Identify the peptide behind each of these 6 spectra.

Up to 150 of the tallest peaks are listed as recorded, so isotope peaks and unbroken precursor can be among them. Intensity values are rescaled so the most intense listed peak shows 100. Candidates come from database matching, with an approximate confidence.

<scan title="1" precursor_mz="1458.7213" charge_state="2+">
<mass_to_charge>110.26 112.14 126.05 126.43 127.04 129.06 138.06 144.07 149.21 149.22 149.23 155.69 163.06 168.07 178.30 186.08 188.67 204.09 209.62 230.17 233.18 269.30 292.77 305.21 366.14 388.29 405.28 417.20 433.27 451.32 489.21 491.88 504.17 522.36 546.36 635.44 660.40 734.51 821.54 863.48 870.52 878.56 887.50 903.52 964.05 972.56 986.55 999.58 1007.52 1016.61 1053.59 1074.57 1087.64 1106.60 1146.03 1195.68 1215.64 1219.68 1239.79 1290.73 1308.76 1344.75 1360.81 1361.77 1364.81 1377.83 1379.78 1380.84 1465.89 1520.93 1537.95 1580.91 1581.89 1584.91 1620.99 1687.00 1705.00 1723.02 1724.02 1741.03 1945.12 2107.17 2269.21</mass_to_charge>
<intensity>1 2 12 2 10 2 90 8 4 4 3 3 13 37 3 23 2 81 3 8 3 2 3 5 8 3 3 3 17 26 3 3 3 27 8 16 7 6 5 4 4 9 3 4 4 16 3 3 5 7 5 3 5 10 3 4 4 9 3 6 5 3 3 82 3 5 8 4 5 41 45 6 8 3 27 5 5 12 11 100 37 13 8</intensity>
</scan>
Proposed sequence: (+304.21)-QLN(+1378.48)GSVIAK(+304.21) (confidence 90%)
Formula: C108[13C]14H208N16[15N]4O59; Backbone bonds with an ion: 8 of 8
Assigned peaks:
- 138.06: HexNAc fragment
- 144.07: HexNAc fragment
- 168.07: HexNAc-2H2O
- 186.08: HexNAc-H2O
- 204.09: HexNAc
- 305.21: tag ion
- 366.14: HexHexNAc
- 405.28: a1
- 433.27: b1
- 451.32: y1
- 522.36: y2
- 546.36: b2
- 635.44: y3
- 660.40: b3
- 734.51: y4
- 821.54: y5
- 878.56: y6
- 903.52: b6
- 972.56: Y2^2+
- 999.58: b7-NH3
- 1016.61: b7
- 1053.59: Y3^2+
- 1087.64: b8
- 1215.64: Y5^2+
- 1537.95: Y0
- 1741.03: Y1

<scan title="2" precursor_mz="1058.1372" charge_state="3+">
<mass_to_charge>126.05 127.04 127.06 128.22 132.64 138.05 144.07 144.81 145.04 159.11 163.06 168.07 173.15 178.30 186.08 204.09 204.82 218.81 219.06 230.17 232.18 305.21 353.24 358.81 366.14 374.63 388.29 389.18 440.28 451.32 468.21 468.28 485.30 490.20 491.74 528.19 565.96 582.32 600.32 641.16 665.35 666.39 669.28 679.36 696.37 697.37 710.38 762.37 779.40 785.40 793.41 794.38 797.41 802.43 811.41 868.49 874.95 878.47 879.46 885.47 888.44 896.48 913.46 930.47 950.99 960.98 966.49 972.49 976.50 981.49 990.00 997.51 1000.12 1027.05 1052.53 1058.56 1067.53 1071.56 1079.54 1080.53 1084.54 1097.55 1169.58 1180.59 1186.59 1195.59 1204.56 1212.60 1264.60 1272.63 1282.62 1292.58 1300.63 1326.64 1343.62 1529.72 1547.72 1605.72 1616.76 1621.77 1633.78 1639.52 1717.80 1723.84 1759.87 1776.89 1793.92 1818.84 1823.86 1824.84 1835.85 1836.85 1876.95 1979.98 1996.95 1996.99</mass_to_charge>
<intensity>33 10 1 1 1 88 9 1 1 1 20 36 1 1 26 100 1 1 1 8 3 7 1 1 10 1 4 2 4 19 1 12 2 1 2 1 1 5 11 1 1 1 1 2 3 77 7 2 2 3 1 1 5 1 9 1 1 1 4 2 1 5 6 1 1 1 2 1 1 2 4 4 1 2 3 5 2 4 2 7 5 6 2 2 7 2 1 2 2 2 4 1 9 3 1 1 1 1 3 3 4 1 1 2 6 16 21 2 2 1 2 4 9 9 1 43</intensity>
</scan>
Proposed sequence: [+304.2071]-YN[+1378.4757]QSVSNPC[+45.9877]K[+304.2071] (confidence 90%)
Assigned peaks:
- 138.05: HexNAc fragment
- 144.07: HexNAc fragment
- 168.07: HexNAc-2H2O
- 186.08: HexNAc-H2O
- 204.09: HexNAc
- 305.21: tag ion
- 366.14: HexHexNAc
- 440.28: a1
- 451.32: y1
- 468.28: b1
- 528.19: Hex2HexNAc
- 582.32: b2
- 600.32: y2
- 679.36: y3-H2O
- 697.37: y3
- 710.38: b3
- 779.40: b4-H2O
- 794.38: y4-NH3
- 797.41: b4
- 811.41: y4
- 868.49: a5
- 878.47: b5-H2O
- 879.46: b5-NH3
- 896.48: b5
- 966.49: b6-NH3
- 997.51: y6
- 1079.54: b7-H2O
- 1080.53: b7-NH3
- 1084.54: y7
- 1097.55: b7
- 1195.59: y8-NH3
- 1212.60: y8
- 1326.64: y9
- 1793.92: Y0
- 1996.99: Y1

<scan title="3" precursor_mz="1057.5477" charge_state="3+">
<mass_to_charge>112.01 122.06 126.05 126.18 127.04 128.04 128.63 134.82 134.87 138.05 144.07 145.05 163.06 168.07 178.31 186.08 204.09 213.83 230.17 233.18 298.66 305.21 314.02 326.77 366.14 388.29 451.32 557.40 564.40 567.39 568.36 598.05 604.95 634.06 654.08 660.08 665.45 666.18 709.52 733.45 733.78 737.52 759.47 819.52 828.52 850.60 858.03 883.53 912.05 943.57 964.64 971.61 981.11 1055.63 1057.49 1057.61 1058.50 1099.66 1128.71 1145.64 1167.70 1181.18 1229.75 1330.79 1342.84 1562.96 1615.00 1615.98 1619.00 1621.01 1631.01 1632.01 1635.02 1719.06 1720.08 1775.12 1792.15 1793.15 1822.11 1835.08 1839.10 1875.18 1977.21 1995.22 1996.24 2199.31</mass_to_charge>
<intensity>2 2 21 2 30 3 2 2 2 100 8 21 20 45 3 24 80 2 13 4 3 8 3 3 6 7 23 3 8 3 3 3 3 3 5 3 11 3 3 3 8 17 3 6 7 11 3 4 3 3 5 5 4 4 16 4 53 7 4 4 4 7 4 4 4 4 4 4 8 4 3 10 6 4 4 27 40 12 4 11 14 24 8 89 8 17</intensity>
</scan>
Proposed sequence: (+304.21)-K(+304.21)LN(+1378.48)YTLK(+304.21) (confidence 90%)
Formula: C117[13C]21H231N15[15N]6O60; Backbone bonds with an ion: 6 of 6
Assigned peaks:
- 138.05: HexNAc fragment
- 144.07: HexNAc fragment
- 168.07: HexNAc-2H2O
- 186.08: HexNAc-H2O
- 204.09: HexNAc
- 305.21: tag ion
- 366.14: HexHexNAc
- 451.32: y1
- 564.40: y2
- 598.05: Y0^3+
- 665.45: y3
- 709.52: a1
- 737.52: b1
- 828.52: y4
- 850.60: b2
- 964.64: b3
- 1099.66: Y2^2+
- 1792.15: Y0
- 1793.15: Y0 isotope
- 1995.22: Y1
- 1996.24: Y1 isotope

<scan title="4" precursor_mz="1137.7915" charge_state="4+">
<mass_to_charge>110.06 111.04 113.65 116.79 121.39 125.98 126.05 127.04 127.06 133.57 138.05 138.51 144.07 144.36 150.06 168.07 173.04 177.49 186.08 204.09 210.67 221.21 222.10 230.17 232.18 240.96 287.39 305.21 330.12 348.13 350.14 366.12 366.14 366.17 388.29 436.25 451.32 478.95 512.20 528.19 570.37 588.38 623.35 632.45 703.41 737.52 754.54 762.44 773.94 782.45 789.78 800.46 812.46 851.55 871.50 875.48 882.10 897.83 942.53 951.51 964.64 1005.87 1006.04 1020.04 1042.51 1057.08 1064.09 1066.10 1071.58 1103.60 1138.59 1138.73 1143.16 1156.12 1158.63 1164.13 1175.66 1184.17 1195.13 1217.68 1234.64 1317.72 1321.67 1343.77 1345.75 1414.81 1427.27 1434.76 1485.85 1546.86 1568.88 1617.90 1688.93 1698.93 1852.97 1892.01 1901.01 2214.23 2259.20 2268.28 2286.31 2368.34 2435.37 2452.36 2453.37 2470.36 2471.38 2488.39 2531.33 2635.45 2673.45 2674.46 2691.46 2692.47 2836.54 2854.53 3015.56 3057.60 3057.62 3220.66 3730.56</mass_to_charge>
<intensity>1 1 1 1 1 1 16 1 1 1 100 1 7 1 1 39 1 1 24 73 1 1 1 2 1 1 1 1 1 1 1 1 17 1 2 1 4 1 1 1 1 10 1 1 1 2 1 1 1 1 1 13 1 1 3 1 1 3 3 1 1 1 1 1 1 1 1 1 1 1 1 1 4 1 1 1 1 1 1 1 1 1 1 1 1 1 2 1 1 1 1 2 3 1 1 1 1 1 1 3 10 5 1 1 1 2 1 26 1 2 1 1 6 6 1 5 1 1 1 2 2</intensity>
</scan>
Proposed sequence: (+304.21)-K(+304.21)NLSYEAAPDHK(+304.21) carrying about 2263 Da of N-glycan of unsettled composition (confidence 90%)
Assigned peaks:
- 138.05: HexNAc fragment
- 144.07: HexNAc fragment
- 168.07: HexNAc-2H2O
- 186.08: HexNAc-H2O
- 204.09: HexNAc
- 305.21: tag ion
- 350.14: internal PDH
- 366.14: HexHexNAc
- 451.32: y1
- 570.37: y2-H2O
- 588.38: y2
- 737.52: b1
- 782.45: y4-H2O
- 800.46: y4
- 871.50: y5
- 897.83: Y2^3+
- 942.53: y6
- 1071.58: y7
- 1143.16: Y0^2+
- 1427.27: Y3^2+
- 2488.39: Y1
- 2691.46: Y2
- 2692.47: Y2 isotope

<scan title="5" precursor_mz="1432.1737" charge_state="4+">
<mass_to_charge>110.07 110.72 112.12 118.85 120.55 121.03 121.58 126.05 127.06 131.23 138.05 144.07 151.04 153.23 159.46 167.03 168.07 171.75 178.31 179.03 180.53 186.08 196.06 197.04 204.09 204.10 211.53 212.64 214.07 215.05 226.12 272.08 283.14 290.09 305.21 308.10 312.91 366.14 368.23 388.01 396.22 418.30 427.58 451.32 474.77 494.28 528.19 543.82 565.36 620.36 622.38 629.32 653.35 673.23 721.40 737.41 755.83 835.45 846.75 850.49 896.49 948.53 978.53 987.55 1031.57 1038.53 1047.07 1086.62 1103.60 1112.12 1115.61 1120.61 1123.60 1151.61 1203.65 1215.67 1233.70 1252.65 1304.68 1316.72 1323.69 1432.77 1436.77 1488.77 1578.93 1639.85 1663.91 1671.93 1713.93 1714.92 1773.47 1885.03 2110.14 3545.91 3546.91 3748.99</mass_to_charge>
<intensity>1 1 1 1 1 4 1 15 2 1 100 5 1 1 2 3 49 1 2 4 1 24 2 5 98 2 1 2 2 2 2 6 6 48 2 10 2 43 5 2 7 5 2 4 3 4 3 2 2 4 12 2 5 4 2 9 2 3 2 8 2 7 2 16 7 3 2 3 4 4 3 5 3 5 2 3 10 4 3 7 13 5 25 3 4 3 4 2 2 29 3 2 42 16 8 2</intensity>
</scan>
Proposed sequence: (+304.21)-ISDTNITAIPQGLPTSLTEVHLDGNK(+304.21), glycosylated (about 2383 Da of glycan, composition uncertain) (confidence 90%)
Assigned peaks:
- 110.07: imm(H)
- 138.05: HexNAc fragment
- 144.07: HexNAc fragment
- 168.07: HexNAc-2H2O
- 186.08: HexNAc-H2O
- 204.09: HexNAc
- 226.12: internal PQ
- 283.14: internal PQG
- 290.09: NeuGc-H2O
- 305.21: tag ion
- 308.10: NeuGc
- 366.14: HexHexNAc
- 396.22: internal IPQG
- 418.30: b1
- 451.32: y1
- 494.28: y6^2+
- 528.19: Hex2HexNAc
- 543.82: y7^2+
- 565.36: y2
- 620.36: b3
- 622.38: y3
- 721.40: b4
- 737.41: y4
- 835.45: b5
- 850.49: y5
- 948.53: b6
- 978.53: Y3^4+
- 987.55: y6
- 1031.57: b7-H2O
- 1047.07: y17-NH3^2+
- 1086.62: y7
- 1103.60: b8-NH3
- 1112.12: y18^2+
- 1120.61: b8
- 1215.67: y8
- 1233.70: b9
- 1316.72: y9
- 1671.93: Y0^2+
- 1714.92: y13
- 1773.47: Y1^2+
- 1885.03: y15
- 2110.14: y17
- 3545.91: Y1
- 3546.91: Y1 isotope
- 3748.99: Y2

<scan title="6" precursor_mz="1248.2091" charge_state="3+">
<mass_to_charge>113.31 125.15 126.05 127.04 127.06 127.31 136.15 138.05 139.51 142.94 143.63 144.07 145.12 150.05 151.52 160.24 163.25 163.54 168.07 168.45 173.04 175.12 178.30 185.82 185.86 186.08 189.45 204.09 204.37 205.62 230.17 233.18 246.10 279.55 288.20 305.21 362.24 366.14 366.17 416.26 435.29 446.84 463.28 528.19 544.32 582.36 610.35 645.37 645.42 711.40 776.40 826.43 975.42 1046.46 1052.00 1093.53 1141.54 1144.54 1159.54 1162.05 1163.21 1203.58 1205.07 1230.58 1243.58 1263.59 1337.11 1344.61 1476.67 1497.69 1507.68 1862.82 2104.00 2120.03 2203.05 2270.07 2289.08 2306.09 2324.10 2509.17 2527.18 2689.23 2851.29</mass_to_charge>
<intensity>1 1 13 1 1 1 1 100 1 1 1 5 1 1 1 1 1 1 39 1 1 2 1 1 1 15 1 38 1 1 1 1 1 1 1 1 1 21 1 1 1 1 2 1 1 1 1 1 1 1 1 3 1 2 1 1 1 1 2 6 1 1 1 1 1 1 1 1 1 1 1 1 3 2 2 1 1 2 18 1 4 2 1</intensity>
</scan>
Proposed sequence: [+304.2071]-GTFTDC[+45.9877]ALAN[+1622.5816]MTQQIR (confidence 90%)
Assigned peaks:
- 138.05: HexNAc fragment
- 144.07: HexNAc fragment
- 168.07: HexNAc-2H2O
- 175.12: y1
- 186.08: HexNAc-H2O
- 204.09: HexNAc
- 305.21: tag ion
- 362.24: b1
- 366.14: HexHexNAc
- 416.26: y3
- 463.28: b2
- 528.19: Hex2HexNAc
- 544.32: y4
- 610.35: b3
- 711.40: b4
- 826.43: b5
- 975.42: b6
- 1046.46: b7
- 1159.54: b8
- 1162.05: Y1^2+
- 1263.59: Y2^2+
- 2120.03: Y0

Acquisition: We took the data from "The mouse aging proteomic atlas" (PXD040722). The origin of the sample is Mus musculus. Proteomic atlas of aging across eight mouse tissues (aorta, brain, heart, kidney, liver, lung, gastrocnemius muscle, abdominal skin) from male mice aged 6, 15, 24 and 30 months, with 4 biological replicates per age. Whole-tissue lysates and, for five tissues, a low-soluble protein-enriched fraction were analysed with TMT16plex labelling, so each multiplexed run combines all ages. Tissue pulverised in liquid nitrogen; whole-tissue lysate in Laemmli buffer or low-soluble fraction after SDS/water washes; S-Trap trypsin digestion, TMT16plex labelling, high-pH RP fractionation; nano-LC C18 on Orbitrap Fusion Lumos, positive DDA. Digested with trypsin. For these measurements the instrument was Orbitrap Fusion Lumos.